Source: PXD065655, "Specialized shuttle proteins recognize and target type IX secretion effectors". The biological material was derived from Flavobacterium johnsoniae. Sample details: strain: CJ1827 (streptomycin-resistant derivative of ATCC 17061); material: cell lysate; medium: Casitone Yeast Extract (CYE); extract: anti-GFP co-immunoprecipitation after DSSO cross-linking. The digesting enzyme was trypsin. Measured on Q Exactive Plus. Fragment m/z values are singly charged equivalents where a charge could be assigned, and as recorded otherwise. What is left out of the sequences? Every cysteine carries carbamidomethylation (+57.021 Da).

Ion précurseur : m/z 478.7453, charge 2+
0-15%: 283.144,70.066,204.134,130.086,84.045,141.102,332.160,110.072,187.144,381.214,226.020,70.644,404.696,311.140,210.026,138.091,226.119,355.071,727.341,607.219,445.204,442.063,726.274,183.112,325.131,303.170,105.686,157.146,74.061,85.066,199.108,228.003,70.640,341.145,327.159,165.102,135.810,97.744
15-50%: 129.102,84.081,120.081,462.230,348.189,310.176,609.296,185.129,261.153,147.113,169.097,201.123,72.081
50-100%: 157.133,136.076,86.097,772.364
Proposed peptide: LAYNFNKS - more likely than not
Precursor neutral mass: 955.476 Da
Peaks accounted for:
- imm. K-NH3, 84.081
- imm. L/I, 86.097
- imm. F, 120.081
- imm. Y, 136.076
- a2, 157.133
- b2, 185.129
- b3, 348.189
- b4-NH3, 445.204
- b4, 462.230
- b5, 609.296
- y6, 772.364